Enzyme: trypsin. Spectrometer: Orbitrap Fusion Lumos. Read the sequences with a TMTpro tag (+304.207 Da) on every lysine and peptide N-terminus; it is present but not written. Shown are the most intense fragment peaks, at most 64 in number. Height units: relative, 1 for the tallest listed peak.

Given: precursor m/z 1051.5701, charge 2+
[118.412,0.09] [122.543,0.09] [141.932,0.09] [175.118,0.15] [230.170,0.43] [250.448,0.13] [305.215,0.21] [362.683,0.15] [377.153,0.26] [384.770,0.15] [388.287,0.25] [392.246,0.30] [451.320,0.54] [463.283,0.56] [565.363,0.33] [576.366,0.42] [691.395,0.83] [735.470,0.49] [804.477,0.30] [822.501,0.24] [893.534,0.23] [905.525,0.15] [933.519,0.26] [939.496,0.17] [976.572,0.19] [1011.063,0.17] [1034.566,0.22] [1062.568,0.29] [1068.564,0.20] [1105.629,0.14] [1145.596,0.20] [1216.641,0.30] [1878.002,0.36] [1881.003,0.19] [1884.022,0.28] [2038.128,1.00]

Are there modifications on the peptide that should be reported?
Yes, the peptide bears oxidation on M8.

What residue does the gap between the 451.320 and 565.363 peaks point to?
The peaks are 114.043 apart, matching asparagine (N) with residue mass 114.043.

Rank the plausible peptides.
SAIDLEEM[Oxidation]ASGLNK
Reliability: confident, 99%
Competing matches: none in contention

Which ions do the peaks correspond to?
- 691.395: b4
- 463.283: b2
- 451.320: y1
- 735.470: y4
- 576.366: b3
- 565.363: y2
- 804.477: b5
- 392.246: b1
- 1216.641: b9-64
- 1062.568: b7
- 933.519: b6
- 822.501: y5
- 893.534: y6
- 1034.566: a7
- 305.215: whole tag
- 1145.596: b8-64
- 976.572: y7-64
- 905.525: a6

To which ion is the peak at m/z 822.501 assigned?
It is y5 at m/z 822.501: the last 5 residues (SGLNK), charge 1+.

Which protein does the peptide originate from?
Signal recognition particle subunit SRP54 (Srp54, P14576), residues 58 to 71 (not unique: other genes encoding it, 2).